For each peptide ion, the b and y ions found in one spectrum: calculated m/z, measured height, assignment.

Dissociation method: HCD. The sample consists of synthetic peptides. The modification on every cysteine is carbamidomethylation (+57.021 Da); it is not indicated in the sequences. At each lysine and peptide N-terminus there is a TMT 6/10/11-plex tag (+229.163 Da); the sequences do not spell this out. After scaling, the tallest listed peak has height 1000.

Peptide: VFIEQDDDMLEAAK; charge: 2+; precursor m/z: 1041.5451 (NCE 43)
329.239 (int. 1000) [b1]
376.276 (int. 390) [y1]
447.313 (int. 280) [y2]
476.307 (int. 850) [b2]
518.350 (int. 260) [y3]
589.391 (int. 260) [b3]
647.393 (int. 130) [y4]
718.434 (int. 200) [b4]
760.477 (int. 70) [y5]
846.492 (int. 50) [b5]
891.517 (int. 70) [y6]
961.519 (int. 50) [b6]
1006.544 (int. 30) [y7]
1076.546 (int. 50) [b7]
1121.571 (int. 20) [y8]
1191.573 (int. 170) [b8]
1236.598 (int. 10) [y9]
1322.614 (int. 40) [b9]
1435.698 (int. 10) [b10]

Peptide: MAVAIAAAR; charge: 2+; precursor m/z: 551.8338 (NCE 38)
175.119 (int. 1000) [y1]
246.156 (int. 70) [y2]
317.193 (int. 70) [y3]
361.211 (int. 420) [b1]
388.230 (int. 110) [y4]
432.248 (int. 380) [b2]
501.314 (int. 80) [y5]
531.316 (int. 350) [b3]
572.352 (int. 220) [y6]
602.353 (int. 750) [b4]
671.420 (int. 150) [y7]
715.437 (int. 390) [b5]
742.457 (int. 330) [y8]
786.474 (int. 290) [b6]
857.512 (int. 180) [b7]
928.549 (int. 70) [b8]

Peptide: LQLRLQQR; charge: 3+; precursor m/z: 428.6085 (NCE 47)
175.119 (int. 910) [y1]
303.178 (int. 220) [y2]
343.254 (int. 1000) [b1]
350.714 (int. 20) [y5++]
370.753 (int. 360) [b4++]
407.256 (int. 40) [y6++]
427.295 (int. 40) [b5++]
431.236 (int. 320) [y3]
471.313 (int. 760) [b2]
491.324 (int. 30) [b6++]
544.320 (int. 380) [y4]
584.397 (int. 170) [b3]

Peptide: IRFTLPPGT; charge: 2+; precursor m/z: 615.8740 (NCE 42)
120.066 (int. 40) [y1]
274.140 (int. 840) [y3]
343.254 (int. 80) [b1]
371.193 (int. 1000) [y4]
374.239 (int. 320) [b4++]
430.781 (int. 210) [b5++]
479.308 (int. 610) [b6++]
499.355 (int. 150) [b2]
527.834 (int. 90) [b7++]
556.345 (int. 50) [b8++]
646.424 (int. 100) [b3]
747.471 (int. 480) [b4]
860.556 (int. 470) [b5]

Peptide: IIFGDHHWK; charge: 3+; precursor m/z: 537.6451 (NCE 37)
343.254 (int. 180) [b1]
350.211 (int. 420) [y3++]
376.276 (int. 440) [y1]
418.740 (int. 120) [y4++]
456.338 (int. 150) [b2]
456.761 (int. 60) [b6++]
525.290 (int. 40) [b7++]
562.355 (int. 1000) [y2]
578.298 (int. 20) [y7++]
603.407 (int. 70) [b3]
634.841 (int. 30) [y8++]
660.428 (int. 40) [b4]
699.414 (int. 150) [y3]
775.455 (int. 750) [b5]
836.473 (int. 10) [y4]
912.514 (int. 230) [b6]

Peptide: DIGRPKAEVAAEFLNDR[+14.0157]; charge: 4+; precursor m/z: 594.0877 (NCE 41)
189.135 (int. 1000) [y1]
304.162 (int. 90) [y2]
336.206 (int. 190) [b4++]
339.682 (int. 10) [y5++]
345.197 (int. 360) [b1]
375.910 (int. 30) [b6+++]
399.589 (int. 50) [b7+++]
418.204 (int. 420) [y3]
442.603 (int. 490) [b8+++]
458.281 (int. 120) [b2]
475.626 (int. 180) [b9+++]
499.305 (int. 280) [b10+++]
515.303 (int. 90) [b3]
522.984 (int. 240) [b11+++]
531.289 (int. 470) [y4]
565.998 (int. 590) [b12+++]
598.879 (int. 30) [b7++]
615.021 (int. 120) [b13+++]
663.401 (int. 320) [b8++]
671.404 (int. 80) [b4]
677.051 (int. 150) [y16+++]
678.357 (int. 420) [y5]
690.730 (int. 20) [b15+++]
712.935 (int. 160) [b9++]
729.072 (int. 50) [b16+++]
748.453 (int. 270) [b10++]
783.972 (int. 200) [b11++]
807.400 (int. 190) [y6]
848.493 (int. 340) [b12++]
851.970 (int. 100) [y13++]
878.437 (int. 170) [y7]
922.028 (int. 50) [b13++]
949.474 (int. 140) [y8]
1048.542 (int. 60) [y9]
1248.622 (int. 30) [y11]

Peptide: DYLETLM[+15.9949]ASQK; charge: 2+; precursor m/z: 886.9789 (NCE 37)
345.197 (int. 1000) [b1]
376.276 (int. 756) [y1]
504.334 (int. 385) [y2]
508.260 (int. 885) [b2]
591.366 (int. 577) [y3]
621.345 (int. 744) [b3]
662.403 (int. 564) [y4]
750.387 (int. 910) [b4]
809.439 (int. 90) [y5]
851.435 (int. 769) [b5]
922.523 (int. 38) [y6]
964.519 (int. 513) [b6]
1023.571 (int. 77) [y7]
1111.554 (int. 77) [b7]
1152.613 (int. 51) [y8]
1182.591 (int. 38) [b8]
1397.682 (int. 26) [b10]
1428.761 (int. 26) [y10]

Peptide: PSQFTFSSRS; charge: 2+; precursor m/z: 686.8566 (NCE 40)
262.151 (int. 230) [y2]
349.183 (int. 170) [y3]
414.255 (int. 350) [b2]
436.215 (int. 140) [y4]
542.314 (int. 1000) [b3]
583.283 (int. 240) [y5]
634.335 (int. 240) [b9++]
684.331 (int. 230) [y6]
689.382 (int. 590) [b4]
790.430 (int. 710) [b5]
831.400 (int. 170) [y7]
937.498 (int. 320) [b6]
959.458 (int. 180) [y8]
1024.530 (int. 160) [b7]
1046.490 (int. 200) [y9]
1111.562 (int. 160) [b8]

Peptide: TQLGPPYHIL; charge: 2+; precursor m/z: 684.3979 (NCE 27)
245.186 (int. 20) [y2]
382.245 (int. 80) [y3]
459.276 (int. 20) [b2]
545.308 (int. 100) [y4]
562.309 (int. 1000) [b8++]
572.361 (int. 30) [b3]
618.851 (int. 680) [b9++]
629.382 (int. 80) [b4]
642.361 (int. 10) [y5]
726.435 (int. 20) [b5]
739.414 (int. 30) [y6]
986.551 (int. 180) [b7]
1123.610 (int. 20) [b8]

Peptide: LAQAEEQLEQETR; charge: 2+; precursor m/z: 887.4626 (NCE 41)
175.119 (int. 630) [y1]
276.167 (int. 850) [y2]
343.254 (int. 1000) [b1]
405.209 (int. 90) [y3]
414.291 (int. 670) [b2]
533.268 (int. 410) [y4]
542.350 (int. 700) [b3]
613.387 (int. 410) [b4]
662.310 (int. 100) [y5]
716.339 (int. 10) [y12++]
742.430 (int. 460) [b5]
775.394 (int. 100) [y6]
871.472 (int. 350) [b6]
903.453 (int. 160) [y7]
999.531 (int. 280) [b7]
1032.496 (int. 140) [y8]
1112.615 (int. 50) [b8]
1161.538 (int. 60) [y9]
1232.575 (int. 110) [y10]
1241.657 (int. 40) [b9]
1360.634 (int. 60) [y11]
1431.671 (int. 150) [y12]

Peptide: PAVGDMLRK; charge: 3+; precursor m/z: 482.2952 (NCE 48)
376.276 (int. 1000) [y1]
388.754 (int. 290) [y4++]
398.260 (int. 670) [b2]
497.328 (int. 230) [b3]
554.350 (int. 150) [b4]
669.377 (int. 900) [b5]
776.501 (int. 60) [y4]
800.417 (int. 90) [b6]
948.550 (int. 90) [y6]